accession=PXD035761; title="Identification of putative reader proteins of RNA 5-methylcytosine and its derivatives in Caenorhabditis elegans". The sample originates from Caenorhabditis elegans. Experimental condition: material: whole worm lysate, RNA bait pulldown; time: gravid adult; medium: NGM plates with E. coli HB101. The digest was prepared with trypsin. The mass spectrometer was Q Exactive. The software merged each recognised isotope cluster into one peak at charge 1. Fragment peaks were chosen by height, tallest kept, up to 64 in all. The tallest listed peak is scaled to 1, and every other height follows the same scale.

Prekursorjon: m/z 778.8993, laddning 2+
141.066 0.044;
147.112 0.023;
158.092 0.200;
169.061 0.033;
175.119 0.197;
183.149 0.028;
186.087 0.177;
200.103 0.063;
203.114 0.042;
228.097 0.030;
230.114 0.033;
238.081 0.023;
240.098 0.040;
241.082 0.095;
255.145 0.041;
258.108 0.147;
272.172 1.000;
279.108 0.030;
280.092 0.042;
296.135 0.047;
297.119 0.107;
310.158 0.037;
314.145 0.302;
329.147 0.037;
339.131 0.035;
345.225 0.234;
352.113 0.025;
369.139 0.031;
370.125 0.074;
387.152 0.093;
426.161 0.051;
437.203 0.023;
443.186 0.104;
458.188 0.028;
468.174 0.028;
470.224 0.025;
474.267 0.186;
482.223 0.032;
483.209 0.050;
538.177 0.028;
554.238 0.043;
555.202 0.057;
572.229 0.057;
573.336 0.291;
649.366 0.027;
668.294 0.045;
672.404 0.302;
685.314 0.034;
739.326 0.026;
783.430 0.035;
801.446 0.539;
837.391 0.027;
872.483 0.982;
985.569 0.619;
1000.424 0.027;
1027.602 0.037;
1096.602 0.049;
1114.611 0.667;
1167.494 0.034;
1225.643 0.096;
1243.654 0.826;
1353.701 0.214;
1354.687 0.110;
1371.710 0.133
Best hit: NAQEELAEVVEGLR - 99%
Modifications: none
Theoretical neutral mass: 1555.7842 Da
Error: -0.1 ppm
Matched intensity: 79%
Bond coverage: 11 of 13
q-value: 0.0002
Source protein: Myosin-4 (unc-54, P02566)
Species: Caenorhabditis elegans
Observed mass: 1555.784 Da
Residues the ladder does not order: N1-A2, G12-L13
Peaks accounted for:
- y1, 175.119
- y3, 345.225
- y4, 474.267
- y5, 573.336
- y6, 672.404
- y7, 801.446
- y8, 872.483
- y9, 985.569
- y10, 1114.611
- y11, 1243.654
- y12, 1371.710
- b2, 186.087
- b3, 314.145
- b4, 443.186
- b5, 572.229
- b6, 685.314
- y7-H2O, 783.430
- y10-H2O, 1096.602
- y11-H2O, 1225.643
- y12-H2O, 1353.701
- y12-NH3, 1354.687
- b2-NH3, 169.061
- b3-H2O, 296.135
- b3-NH3, 297.119
- b4-NH3, 426.161
- b5-NH3, 555.202
- b6-NH3, 668.294
- b7-NH3, 739.326
- a2, 158.092
- internal AQ, 200.103
- internal QE-CO, 230.114
- internal QE-H2O, 240.098
- internal QE, 258.108
- internal AQE, 329.147
- internal QEE-H2O, 369.139
- internal QEE, 387.152
- internal AQEE, 458.188